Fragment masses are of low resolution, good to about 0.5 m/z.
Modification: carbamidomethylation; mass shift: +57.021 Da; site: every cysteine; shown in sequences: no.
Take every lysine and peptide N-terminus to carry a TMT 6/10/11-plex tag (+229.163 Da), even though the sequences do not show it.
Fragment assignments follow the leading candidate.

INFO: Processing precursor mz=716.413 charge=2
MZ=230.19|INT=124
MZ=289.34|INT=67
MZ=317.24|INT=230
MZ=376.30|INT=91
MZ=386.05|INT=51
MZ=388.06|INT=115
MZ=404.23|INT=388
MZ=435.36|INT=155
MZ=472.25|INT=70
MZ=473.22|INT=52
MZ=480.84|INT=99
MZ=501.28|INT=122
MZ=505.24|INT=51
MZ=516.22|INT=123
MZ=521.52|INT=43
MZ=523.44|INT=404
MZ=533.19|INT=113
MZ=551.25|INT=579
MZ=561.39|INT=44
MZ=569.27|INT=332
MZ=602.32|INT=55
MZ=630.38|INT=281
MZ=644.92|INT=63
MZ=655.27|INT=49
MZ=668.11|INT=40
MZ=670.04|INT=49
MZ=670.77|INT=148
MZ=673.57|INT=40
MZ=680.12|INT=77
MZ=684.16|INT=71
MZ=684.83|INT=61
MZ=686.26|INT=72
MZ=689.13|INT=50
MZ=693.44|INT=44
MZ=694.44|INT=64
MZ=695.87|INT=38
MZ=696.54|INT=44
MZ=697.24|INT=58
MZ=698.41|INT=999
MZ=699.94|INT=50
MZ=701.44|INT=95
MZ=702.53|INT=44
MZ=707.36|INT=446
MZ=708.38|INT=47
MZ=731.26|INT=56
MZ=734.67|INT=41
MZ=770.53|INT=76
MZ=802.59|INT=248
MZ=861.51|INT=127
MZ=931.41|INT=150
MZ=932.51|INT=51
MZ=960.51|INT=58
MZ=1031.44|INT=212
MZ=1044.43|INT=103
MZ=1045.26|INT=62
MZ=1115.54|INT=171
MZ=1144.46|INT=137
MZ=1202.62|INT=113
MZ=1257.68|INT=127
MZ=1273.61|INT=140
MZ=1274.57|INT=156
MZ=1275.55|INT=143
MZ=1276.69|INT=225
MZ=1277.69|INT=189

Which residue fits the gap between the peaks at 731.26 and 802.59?
Gap of 71.33 observed, consistent with residue mass 71.04 for alanine (A).

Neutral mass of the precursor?
The neutral mass is 1430.811 Da, from (m/z − 1.00728) × 2.

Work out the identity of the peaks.
472.25 is y4 | 731.26 is y6 +CV | 802.59 is y7 +A | 931.41 is y8 +E | 1044.43 is y9 +L | 1115.54 is y10 +A | 317.24 is b1 +S | 388.06 is b2 +A | 501.28 is b3 +L | 630.38 is b4 +E | 701.44 is b5 +A | 861.51 is b6 +C | 960.51 is b7 +V | 1031.44 is b8 +A | 1144.46 is b9 +I | 1257.68 is b10 +L | 289.34 is a1 | 602.32 is a4 | 707.36 is prec-H2O 2+ | 702.53 is b5 isotope | 1045.26 is y9 isotope

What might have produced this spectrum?
SALEACVAILR (firm, 99%)

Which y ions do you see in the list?
y4, y6, y7, y8, y9 and y10.

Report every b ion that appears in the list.
b1, b2, b3, b4, b5, b6, b7, b8, b9 and b10.

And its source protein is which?
T-complex protein 1 subunit alpha (TCP1, P12612), residues 530 to 540.